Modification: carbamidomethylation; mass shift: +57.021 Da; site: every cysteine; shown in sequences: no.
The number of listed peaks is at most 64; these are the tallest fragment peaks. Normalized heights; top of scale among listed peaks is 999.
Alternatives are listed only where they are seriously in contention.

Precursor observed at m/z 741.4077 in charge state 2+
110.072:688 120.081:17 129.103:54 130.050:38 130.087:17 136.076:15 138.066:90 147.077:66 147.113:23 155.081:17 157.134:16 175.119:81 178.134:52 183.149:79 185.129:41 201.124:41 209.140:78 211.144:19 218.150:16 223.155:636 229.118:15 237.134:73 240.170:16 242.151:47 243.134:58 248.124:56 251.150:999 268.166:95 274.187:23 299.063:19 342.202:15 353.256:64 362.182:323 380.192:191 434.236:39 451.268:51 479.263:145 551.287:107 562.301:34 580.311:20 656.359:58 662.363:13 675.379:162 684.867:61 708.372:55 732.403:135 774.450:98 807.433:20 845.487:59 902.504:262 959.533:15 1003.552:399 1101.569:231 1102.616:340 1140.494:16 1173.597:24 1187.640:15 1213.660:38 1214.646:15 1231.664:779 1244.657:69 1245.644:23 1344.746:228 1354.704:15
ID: HLEVTGAVGALGTTR
Est. probability: 0.99
Modifications: none | Molecular formula: C63H108N20O21 | Matched intensity: 79% | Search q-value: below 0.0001 | Protein match: TonB-dependent receptor (MXAN_0518, Q1DEY6) | Position in protein: 479-493 | Organism: Myxococcus xanthus | Observed mass: 1480.801 Da
Peak identities:
110.072 688 imm H
120.081 17 n/a
129.103 54 n/a
130.050 38 n/a
130.087 17 n/a
136.076 15 n/a
138.066 90 n/a
147.077 66 n/a
147.113 23 n/a
155.081 17 n/a
157.134 16 AL-CO internal
175.119 81 y1
178.134 52 n/a
183.149 79 n/a
185.129 41 AL internal
201.124 41 VT internal
209.140 78 n/a
211.144 19 n/a
218.150 16 n/a
223.155 636 a2
229.118 15 EV internal
237.134 73 n/a
240.170 16 n/a
242.151 47 GAL internal
243.134 58 LE internal
248.124 56 n/a
251.150 999 b2
268.166 95 n/a
274.187 23 n/a
299.063 19 n/a
342.202 15 LEV internal
353.256 64 n/a
362.182 323 b3-H2O
380.192 191 b3
434.236 39 y4
451.268 51 a4
479.263 145 b4
551.287 107 n/a
562.301 34 b5-H2O
580.311 20 b5
656.359 58 n/a
662.363 13 n/a
675.379 162 y7
684.867 61 n/a
708.372 55 b7
732.403 135 p-H2O++
774.450 98 y8
807.433 20 b8
845.487 59 y9
902.504 262 y10
959.533 15 n/a
1003.552 399 y11
1101.569 231 n/a
1102.616 340 y12
1140.494 16 n/a
1173.597 24 n/a
1187.640 15 n/a
1213.660 38 y13-H2O
1214.646 15 y13-NH3
1231.664 779 y13
1244.657 69 n/a
1245.644 23 n/a
1344.746 228 y14
1354.704 15 n/a

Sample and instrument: This sample is of Myxococcus xanthus DK 1622 origin. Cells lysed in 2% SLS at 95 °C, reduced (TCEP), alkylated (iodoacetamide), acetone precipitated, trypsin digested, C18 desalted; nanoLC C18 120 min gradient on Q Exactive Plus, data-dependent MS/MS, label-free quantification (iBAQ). Enzymatic digestion was performed using trypsin.